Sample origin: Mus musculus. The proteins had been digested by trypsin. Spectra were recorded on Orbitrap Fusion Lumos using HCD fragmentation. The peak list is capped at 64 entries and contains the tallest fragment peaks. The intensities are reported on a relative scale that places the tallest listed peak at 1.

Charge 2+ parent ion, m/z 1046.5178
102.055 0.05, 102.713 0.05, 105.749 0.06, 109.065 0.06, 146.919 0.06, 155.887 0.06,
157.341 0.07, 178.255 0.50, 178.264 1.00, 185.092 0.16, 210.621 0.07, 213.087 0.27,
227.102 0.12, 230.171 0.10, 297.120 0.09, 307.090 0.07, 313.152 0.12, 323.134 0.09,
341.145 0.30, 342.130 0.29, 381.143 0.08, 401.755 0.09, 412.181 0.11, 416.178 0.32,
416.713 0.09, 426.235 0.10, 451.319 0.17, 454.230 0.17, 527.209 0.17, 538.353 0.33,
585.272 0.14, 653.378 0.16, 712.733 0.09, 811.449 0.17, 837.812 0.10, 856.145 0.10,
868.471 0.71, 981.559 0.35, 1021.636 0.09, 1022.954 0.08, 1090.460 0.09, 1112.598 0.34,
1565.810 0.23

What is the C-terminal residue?
It is lysine (K).

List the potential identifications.
DPEGQPGGELMLGGTDSK(tmtpro) [99%]

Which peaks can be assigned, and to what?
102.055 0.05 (imm E), 102.713 0.05 (?), 105.749 0.06 (?), 109.065 0.06 (?), 146.919 0.06 (?), 155.887 0.06 (?),
157.341 0.07 (?), 178.255 0.50 (?), 178.264 1.00 (?), 185.092 0.16 (a2), 210.621 0.07 (?), 213.087 0.27 (b2),
227.102 0.12 (int. PE), 230.171 0.10 (?), 297.120 0.09 (?), 307.090 0.07 (?), 313.152 0.12 (?), 323.134 0.09 (?),
341.145 0.30 (int. PGGE), 342.130 0.29 (b3), 381.143 0.08 (b4-H2O), 401.755 0.09 (?), 412.181 0.11 (int. PEGQ), 416.178 0.32 (?),
416.713 0.09 (?), 426.235 0.10 (?), 451.319 0.17 (y1), 454.230 0.17 (int. PGGEL), 527.209 0.17 (b5), 538.353 0.33 (y2),
585.272 0.14 (int. PGGELM), 653.378 0.16 (y3), 712.733 0.09 (?), 811.449 0.17 (y5), 837.812 0.10 (?), 856.145 0.10 (?),
868.471 0.71 (y6), 981.559 0.35 (y7), 1021.636 0.09 (?), 1022.954 0.08 (?), 1090.460 0.09 (?), 1112.598 0.34 (y8),
1565.810 0.23 (y13)

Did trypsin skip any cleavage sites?
No, none.

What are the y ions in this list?
y1, y2, y3, y5, y6, y7, y8 and y13.

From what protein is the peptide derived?
Cathepsin D (Ctsd, P18242), residues 234 to 251; the same sequence is also encoded elsewhere (other genes: 1).

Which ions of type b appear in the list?
b2, b3 and b5.